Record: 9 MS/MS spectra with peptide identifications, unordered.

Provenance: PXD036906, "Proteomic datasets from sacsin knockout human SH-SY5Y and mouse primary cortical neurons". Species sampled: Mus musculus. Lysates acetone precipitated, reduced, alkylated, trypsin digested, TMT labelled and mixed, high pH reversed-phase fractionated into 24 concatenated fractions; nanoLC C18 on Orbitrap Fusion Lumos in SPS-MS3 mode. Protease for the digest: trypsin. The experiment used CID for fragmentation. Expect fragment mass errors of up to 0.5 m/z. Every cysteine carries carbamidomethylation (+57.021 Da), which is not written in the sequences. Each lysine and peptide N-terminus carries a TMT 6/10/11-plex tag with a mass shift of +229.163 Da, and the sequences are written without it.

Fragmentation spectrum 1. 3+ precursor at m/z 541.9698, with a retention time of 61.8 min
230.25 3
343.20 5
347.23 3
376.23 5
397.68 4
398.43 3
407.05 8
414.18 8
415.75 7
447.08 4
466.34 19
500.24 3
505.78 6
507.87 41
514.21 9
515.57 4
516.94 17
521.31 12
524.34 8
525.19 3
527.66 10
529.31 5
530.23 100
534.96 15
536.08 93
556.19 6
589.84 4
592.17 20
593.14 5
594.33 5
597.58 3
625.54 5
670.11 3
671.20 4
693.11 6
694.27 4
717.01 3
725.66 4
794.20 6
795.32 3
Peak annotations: y4 at 534.96, y5 +G at 592.17, y6 +T at 693.11, y6^2 at 347.23, y7 +T at 794.20, y7^2 at 397.68, b1 +L at 343.20, b6^2 at 415.75, b7^2 +T at 466.34, b8^2 +T at 516.94, b8-18^2 at 507.87, b6-18^2 or b6-17^2 at 407.05, parent-18^3 at 536.08, y5 isotope at 593.14, y7 isotope at 795.32
Best candidate: LLSSSLTTGCSLR
ID confidence: 0.99
Runners-up: none close
Monoisotopic mass: 1622.8864 Da | Error: +0.7 ppm | Matched intensity: 53% | Protein's organism: Mus musculus | Precursor neutral mass: 1622.888 Da

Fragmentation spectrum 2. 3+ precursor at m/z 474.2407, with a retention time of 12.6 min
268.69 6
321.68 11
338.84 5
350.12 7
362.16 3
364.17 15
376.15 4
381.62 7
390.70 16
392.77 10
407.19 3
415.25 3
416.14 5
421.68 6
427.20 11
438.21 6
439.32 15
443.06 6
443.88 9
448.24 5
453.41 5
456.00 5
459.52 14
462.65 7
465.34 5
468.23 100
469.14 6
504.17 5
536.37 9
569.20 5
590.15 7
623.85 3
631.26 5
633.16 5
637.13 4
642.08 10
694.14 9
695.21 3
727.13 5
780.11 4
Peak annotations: y1 +K at 376.15, y2 +C at 536.37, y4 +GT at 694.14, b3 +CAE at 590.15, b4^2 +H at 364.17, b5^2 +G at 392.77, a1 at 362.16, parent-18^3 at 468.23, y4 isotope at 695.21
Best candidate: CAEHGTCK
ID confidence: 0.99
Runners-up: none close
Monoisotopic mass: 1419.7005 Da | Error: -0.1 ppm | Matched intensity: 44% | Protein's organism: Mus musculus | Precursor neutral mass: 1419.700 Da

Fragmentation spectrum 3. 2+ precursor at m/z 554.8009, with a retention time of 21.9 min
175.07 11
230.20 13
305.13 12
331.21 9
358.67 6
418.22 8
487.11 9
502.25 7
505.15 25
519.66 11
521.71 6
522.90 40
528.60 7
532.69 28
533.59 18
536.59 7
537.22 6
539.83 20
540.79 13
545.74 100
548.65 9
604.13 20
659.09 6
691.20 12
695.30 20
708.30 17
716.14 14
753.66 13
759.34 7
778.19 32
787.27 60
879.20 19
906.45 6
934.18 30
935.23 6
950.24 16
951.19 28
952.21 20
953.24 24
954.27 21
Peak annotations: y1 +R at 175.07, y6 at 604.13, y7 +S at 691.20, y8 +S at 778.19, b2 +TS at 418.22, b3 +S at 505.15, b5 +PG at 659.09, b6 +G at 716.14, b7 +A at 787.27, b8 +F at 934.18, b3-18 at 487.11, a7 at 759.34, a8 at 906.45, parent-18^2 at 545.74, b8 isotope at 935.23
Best candidate: TSSPGGAFR
ID confidence: 0.99
Runners-up: none close
Monoisotopic mass: 1107.5876 Da | Error: -0.3 ppm | Matched intensity: 47% | Precursor neutral mass: 1107.587 Da

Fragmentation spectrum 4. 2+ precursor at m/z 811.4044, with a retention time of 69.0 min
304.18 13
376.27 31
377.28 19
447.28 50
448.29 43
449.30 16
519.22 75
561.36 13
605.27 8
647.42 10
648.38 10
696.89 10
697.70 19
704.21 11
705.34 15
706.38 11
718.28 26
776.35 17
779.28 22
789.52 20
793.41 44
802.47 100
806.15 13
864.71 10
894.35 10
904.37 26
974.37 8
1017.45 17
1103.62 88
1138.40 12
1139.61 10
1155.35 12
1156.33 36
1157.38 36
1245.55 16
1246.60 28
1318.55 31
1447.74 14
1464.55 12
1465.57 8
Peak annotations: y2 +ER at 304.18, y5 +TAE at 605.27, y9 at 1103.62, b3 +SSD at 519.22, b7 at 1017.45, b10 +TAE at 1318.55, b11 +E at 1447.74, a2 at 376.27, b5 or y6 at 718.28, y7 or b6 at 904.37, parent-18^2 at 802.47
Best candidate: SSDAQWLTAEER
ID confidence: 0.99
Runners-up: none close
Monoisotopic mass: 1620.7947 Da | Error: -0.3 ppm | Matched intensity: 44% | Protein's organism: Mus musculus | Precursor neutral mass: 1620.794 Da

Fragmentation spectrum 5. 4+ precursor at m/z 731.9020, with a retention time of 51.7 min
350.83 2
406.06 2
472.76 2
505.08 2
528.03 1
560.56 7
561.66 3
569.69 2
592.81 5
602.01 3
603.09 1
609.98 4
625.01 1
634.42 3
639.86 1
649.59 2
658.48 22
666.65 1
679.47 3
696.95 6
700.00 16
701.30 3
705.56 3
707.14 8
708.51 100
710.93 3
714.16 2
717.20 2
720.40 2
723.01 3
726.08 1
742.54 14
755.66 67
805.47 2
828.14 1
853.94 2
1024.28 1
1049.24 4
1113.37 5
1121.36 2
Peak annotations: y6^2 at 350.83, y11^2 at 609.98, y12^2 +P at 658.48, y13^2 +P at 707.14, y14^2 +P at 755.66, b11^2 at 708.51, b18^2 at 1049.24, b18^3 at 700.00, b19^2 +Q at 1113.37, b19^3 at 742.54
Best candidate: AEEQGAPRPLHPPPPPPVQPPPHPR
ID confidence: 0.90
Runners-up: none close
Monoisotopic mass: 2923.5772 Da | Error: +0.6 ppm | Matched intensity: 76% | Protein's organism: Mus musculus | Precursor neutral mass: 2923.579 Da

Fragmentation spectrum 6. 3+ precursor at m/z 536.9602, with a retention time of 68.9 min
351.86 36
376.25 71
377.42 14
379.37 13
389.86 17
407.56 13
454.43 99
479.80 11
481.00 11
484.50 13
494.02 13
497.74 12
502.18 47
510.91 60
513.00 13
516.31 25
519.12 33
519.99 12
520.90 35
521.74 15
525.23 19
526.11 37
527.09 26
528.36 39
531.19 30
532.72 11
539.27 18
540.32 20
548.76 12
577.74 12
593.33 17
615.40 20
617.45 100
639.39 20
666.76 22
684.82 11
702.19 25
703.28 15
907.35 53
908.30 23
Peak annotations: y1 +K at 376.25, y2 +Y at 539.27, y3 +Y at 702.19, y3^2 at 351.86, y5^2 +YE at 497.74, b4 at 615.40, b5^2 +Y at 389.86, b6 +E at 907.35, b6^2 at 454.43, b8^2 +YY at 617.45, parent-18^3 at 531.19, y1 isotope at 377.42, b6 isotope at 908.30
Best candidate: TVGQYEYYK
ID confidence: 0.98
Runners-up: none close
Monoisotopic mass: 1607.8601 Da | Error: -0.8 ppm | Matched intensity: 47% | Protein's organism: Mus musculus | Precursor neutral mass: 1607.859 Da

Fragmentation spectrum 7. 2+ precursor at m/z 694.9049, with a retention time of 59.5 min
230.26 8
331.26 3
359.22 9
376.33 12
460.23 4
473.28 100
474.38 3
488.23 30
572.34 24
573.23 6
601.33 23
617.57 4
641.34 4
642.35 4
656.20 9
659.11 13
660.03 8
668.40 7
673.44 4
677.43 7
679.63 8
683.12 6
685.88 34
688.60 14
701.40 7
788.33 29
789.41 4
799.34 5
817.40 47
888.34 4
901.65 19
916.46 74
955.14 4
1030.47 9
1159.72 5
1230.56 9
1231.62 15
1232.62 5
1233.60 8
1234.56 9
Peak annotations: y1 +K at 376.33, y2 +P at 473.28, y3 +V at 572.34, y4 +E at 701.40, y5 +S at 788.33, y6 +I at 901.65, y7 +E at 1030.47, b1 +E at 359.22, b2 +E at 488.23, b3 +I at 601.33, b5 +SE at 817.40, b6 +V at 916.46, b5-18 at 799.34, a1 at 331.26, a2 at 460.23, parent-18^2 at 685.88, y2 isotope at 474.38
Best candidate: EEISEVPK
ID confidence: 0.99
Runners-up: none close
Monoisotopic mass: 1387.7964 Da | Error: -0.9 ppm | Matched intensity: 72% | Protein's organism: Mus musculus | Precursor neutral mass: 1387.795 Da

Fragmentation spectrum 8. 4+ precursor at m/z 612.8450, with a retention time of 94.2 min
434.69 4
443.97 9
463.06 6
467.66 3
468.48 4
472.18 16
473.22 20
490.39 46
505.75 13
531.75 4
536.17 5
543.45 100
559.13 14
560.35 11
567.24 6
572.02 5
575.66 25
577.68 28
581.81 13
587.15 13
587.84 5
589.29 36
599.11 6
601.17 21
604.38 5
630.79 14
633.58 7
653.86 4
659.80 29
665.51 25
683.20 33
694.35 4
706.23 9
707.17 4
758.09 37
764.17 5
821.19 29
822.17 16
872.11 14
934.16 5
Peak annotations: y4 at 472.18, y5 +S at 559.13, y6 +F at 706.23, y7 +D at 821.19, y8 +L at 934.16, y8^2 at 467.66, y9^2 +Q at 531.75, b7^2 at 490.39, b9^2 +PG at 567.24, b11^2 +PV at 665.51, b13^2 +GQ at 758.09, b15^2 +LD at 872.11, y6 isotope at 707.17, y7 isotope at 822.17
Best candidate: QTPRPAVPGPVGQLDFSPVTR
ID confidence: 0.90
Runners-up: none close
Monoisotopic mass: 2447.3488 Da | Error: +0.9 ppm | Matched intensity: 35% | Protein's organism: Mus musculus | Precursor neutral mass: 2447.351 Da

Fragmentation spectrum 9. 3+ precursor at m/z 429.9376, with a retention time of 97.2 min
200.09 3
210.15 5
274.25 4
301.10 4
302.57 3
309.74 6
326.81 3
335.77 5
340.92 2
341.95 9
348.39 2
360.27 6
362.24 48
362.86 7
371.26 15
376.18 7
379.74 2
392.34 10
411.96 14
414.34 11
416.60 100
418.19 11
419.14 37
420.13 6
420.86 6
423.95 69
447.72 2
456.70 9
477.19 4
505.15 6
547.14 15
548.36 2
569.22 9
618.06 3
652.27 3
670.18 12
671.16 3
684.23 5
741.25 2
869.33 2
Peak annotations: y3 +PFR at 419.14, y3^2 at 210.15, y4 +Q at 547.14, y4^2 at 274.25, y5 +A at 618.06, y5^2 at 309.74, y6^2 +T at 360.27, y7^2 +L at 416.60, b3 +IIL at 569.22, b4 +T at 670.18, b4^2 at 335.77, b5 +A at 741.25, b5^2 at 371.26, b6 +Q at 869.33, b5-18^2 at 362.24, parent-18^3 at 423.95, y3 isotope at 420.13, b4 isotope at 671.16
Best candidate: IILTAQPFR
ID confidence: 0.99
Runners-up: none close
Monoisotopic mass: 1286.7913 Da | Error: -0.3 ppm | Matched intensity: 74% | Protein's organism: Mus musculus | Precursor neutral mass: 1286.791 Da